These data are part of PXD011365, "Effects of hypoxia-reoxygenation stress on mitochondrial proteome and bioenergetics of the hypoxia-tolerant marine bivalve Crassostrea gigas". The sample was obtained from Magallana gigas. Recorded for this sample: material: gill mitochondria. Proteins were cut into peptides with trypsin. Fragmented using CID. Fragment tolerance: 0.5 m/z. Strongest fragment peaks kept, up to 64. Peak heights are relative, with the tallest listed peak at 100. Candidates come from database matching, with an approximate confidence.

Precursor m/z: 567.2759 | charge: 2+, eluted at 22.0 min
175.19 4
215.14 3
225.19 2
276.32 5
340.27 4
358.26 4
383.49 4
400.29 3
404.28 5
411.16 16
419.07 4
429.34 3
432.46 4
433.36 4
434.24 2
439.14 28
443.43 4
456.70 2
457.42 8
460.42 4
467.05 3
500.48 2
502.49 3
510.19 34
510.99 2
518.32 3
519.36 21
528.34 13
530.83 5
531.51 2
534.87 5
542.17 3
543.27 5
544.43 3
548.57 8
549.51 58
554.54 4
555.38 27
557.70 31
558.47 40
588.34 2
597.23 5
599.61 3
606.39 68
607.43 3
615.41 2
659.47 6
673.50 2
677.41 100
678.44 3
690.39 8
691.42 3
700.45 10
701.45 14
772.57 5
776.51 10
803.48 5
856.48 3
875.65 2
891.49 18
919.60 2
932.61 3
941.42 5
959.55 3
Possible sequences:
#1 ELDVASDQTR: 0.99
Molecular formula: C45H76N14O20
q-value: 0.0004
Neutral mass: 1132.537 Da
Order not shown by the fragments: E1-L2
Peak assignments: 175.19 [y1], 276.32 [y2], 404.28 [y3], 519.36 [y4], 606.39 [y5], 677.41 [y6], 776.51 [y7], 891.49 [y8], 358.26 [b3], 457.42 [b4], 528.34 [b5], 615.41 [b6], 959.55 [b9], 588.34 [y5-18], 659.47 [y6-18], 225.19 [b2-18], 340.27 [b3-18], 215.14 [a2], 429.34 [a4], 558.47 [precursor-18(2+)], 607.43 [y5 M+1], 678.44 [y6 M+1]